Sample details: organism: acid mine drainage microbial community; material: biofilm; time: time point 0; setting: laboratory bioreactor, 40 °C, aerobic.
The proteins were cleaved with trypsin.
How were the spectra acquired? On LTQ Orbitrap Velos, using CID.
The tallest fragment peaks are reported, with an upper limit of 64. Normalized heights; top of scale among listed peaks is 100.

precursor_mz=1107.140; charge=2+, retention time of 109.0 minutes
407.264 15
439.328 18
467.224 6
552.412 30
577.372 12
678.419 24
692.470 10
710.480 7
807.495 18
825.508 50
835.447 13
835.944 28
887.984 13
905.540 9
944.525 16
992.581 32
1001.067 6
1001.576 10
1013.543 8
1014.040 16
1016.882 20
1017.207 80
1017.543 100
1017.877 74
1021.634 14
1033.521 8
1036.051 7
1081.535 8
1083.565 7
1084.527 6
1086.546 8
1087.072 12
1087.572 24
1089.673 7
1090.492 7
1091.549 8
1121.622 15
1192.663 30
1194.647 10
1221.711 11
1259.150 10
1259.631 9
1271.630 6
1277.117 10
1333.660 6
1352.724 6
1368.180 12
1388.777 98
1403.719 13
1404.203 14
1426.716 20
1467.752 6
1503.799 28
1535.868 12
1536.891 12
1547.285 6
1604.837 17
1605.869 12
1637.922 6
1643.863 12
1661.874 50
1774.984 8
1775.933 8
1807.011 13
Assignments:
m/z 407.264: y3
m/z 439.328: b4
m/z 552.412: b5
m/z 577.372: y5
m/z 678.419: y6
m/z 692.470: b7-H2O
m/z 710.480: b7
m/z 807.495: b8-H2O
m/z 825.508: b8
m/z 887.984: y17++
m/z 905.540: y8
m/z 944.525: y18++
m/z 992.581: y9
m/z 1001.067: y19++
m/z 1001.576: y19++ isotope
m/z 1021.634: b10
m/z 1121.622: y10
m/z 1192.663: y11
m/z 1221.711: b12
m/z 1388.777: y13
m/z 1503.799: y14
m/z 1535.868: b15
m/z 1604.837: y15
m/z 1643.863: y16-H2O
m/z 1661.874: y16
m/z 1807.011: b18
Peptide: VILLIGTDPVAESNITGLFLK
Match confidence: 99%
Modifications: none | Chemical formula: C103H173N23O30 | Matched intensity: 48% | Precursor neutral mass: 2212.265 Da | Order taken from the database: V1-I2, P9-V10, N14-I15, G17-L18, F19-K21